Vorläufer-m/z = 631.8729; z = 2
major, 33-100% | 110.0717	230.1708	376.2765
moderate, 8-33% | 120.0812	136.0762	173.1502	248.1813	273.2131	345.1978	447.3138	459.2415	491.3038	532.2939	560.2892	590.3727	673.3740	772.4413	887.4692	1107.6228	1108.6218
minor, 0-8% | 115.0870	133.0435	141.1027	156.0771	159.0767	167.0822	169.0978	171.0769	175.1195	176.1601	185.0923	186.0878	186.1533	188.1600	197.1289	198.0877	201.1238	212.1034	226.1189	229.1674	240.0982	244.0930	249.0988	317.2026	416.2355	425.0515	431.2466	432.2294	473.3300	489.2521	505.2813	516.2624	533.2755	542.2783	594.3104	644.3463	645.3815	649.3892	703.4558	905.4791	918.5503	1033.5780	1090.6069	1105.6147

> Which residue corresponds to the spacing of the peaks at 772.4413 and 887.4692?
The interval measures 115.0279 and matches asparagine (N) with deamidation, residue mass 115.0269.

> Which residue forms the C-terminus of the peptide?
Lysine, symbol K.

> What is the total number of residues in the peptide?
The peptide has 7 residues.

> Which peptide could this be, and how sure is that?
(tmt)-N(deam)NTIVN(deam)K(tmt), firm

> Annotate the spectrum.
intact tag 230.1708, a1 317.2026, b1 345.1978, y1 376.2765, a2 431.2466, b2 459.2415, y2 491.3038, a3 532.2939, b3-H2O 542.2783, b3 560.2892, y3 590.3727, a4 645.3815, b4 673.3740, y4 703.4558, b5 772.4413, b6 887.4692, y6 918.5503

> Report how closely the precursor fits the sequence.
Computed m/z 631.8715, giving +2.3 ppm error.

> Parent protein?
Lysosomal alpha-glucosidase (Gaa, P70699), residues 883 to 889.

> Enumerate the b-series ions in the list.
b1, b2, b3, b4, b5 and b6.